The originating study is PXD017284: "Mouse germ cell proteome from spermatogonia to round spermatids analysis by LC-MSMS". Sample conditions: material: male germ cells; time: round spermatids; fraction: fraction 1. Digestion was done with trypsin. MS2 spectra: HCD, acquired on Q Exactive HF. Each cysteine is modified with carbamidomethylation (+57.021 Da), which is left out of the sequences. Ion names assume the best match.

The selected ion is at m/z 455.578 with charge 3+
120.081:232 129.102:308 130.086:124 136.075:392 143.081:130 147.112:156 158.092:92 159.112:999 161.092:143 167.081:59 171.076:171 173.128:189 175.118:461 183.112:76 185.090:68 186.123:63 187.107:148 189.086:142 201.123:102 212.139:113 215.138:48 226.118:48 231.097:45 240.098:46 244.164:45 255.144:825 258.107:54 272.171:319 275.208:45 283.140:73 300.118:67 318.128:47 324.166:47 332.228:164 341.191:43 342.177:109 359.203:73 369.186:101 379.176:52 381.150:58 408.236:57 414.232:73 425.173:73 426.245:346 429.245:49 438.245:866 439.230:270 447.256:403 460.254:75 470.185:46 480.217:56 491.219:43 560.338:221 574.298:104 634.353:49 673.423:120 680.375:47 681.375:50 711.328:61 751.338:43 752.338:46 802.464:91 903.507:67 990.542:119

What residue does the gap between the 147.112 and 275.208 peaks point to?
Difference 128.096, in line with lysine (K) (residue mass 128.095).

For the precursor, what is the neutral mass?
Neutral mass: 1363.712 Da; formula: (m/z − 1.00728) × 3.

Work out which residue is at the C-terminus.
Lysine, written K.

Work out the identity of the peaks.
mz,ion
147.112,y1
275.208,y2
332.228,y3
447.256,y4
560.338,y5
673.423,y6
802.464,y7
903.507,y8
990.542,y9
187.107,b2
129.102,y1-H2O
130.086,y1-NH3
429.245,y4-H2O
159.112,a2
300.118,internal STE-H2O
318.128,internal STE
414.232,internal IN(deam)GK

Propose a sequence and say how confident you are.
SVSTSTEIIN(deam)GKK
Match confidence: 0.99

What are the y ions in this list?
y1, y2, y3, y4, y5, y6, y7, y8 and y9.

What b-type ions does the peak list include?
b2.

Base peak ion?
You are looking at a2 at m/z 159.112, which corresponds to the first 2 residues (SV), charge 1+, minus CO.